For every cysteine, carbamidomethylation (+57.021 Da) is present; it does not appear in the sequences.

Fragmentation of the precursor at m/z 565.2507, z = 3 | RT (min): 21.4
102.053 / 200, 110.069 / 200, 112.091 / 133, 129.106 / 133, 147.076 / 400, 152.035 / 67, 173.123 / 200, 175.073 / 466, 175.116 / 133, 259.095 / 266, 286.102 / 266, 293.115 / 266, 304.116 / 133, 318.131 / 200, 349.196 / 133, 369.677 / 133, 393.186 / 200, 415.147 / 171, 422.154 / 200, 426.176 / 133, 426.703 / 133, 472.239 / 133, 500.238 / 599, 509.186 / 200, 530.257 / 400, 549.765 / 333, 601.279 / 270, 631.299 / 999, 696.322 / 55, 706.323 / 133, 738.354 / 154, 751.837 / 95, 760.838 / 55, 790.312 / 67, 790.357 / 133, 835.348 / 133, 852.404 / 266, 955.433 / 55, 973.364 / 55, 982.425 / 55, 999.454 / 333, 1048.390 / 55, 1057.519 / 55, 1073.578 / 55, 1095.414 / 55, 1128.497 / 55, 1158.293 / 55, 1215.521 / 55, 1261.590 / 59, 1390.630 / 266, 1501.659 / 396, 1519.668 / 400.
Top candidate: SSEEYVFNHAHMSR [0.99]
Mods: none; Formula: C72H104N22O24S; Calculated mass: 1692.7315 Da; Precursor mass error: -0.7 ppm; Explained intensity: 75%; Bond coverage: 11 of 13; Protein: Puromycin-sensitive aminopeptidase (LOC101494387, A0A1S2YEN5); Residues: 775-788; Taxon: Cicer arietinum; Measured neutral mass: 1692.730 Da
Ions assigned: immonium H = 110.069, a2 = 147.076, b2 = 175.073, y1 = 175.116, b3-H2O = 286.102, int EY = 293.115, b3 = 304.116, y6++ = 369.677, y3 = 393.186, b4-H2O = 415.147, int EEY = 422.154, y7++ = 426.703, y8++ = 500.238, int SEEY = 509.186, y4 = 530.257, y9++ = 549.765, y5 = 601.279, y10++ = 631.299, y6 = 738.354, y12-NH3++ = 751.837, y7-NH3 = 835.348, y7 = 852.404, y8-NH3 = 982.425, y8 = 999.454, y10 = 1261.590, y11 = 1390.630, y12-H2O = 1501.659, y12 = 1519.668

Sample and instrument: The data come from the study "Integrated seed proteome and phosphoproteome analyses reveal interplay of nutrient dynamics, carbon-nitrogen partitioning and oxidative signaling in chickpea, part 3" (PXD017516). The sample originates from Cicer arietinum. Phenol extraction with methanolic ammonium acetate precipitation, TFE-based in-solution trypsin digestion, TiO2 phosphopeptide enrichment; LC-MS/MS on TripleTOF 6600. The peptides come from proteins digested with trypsin. Data were collected on TripleTOF 6600.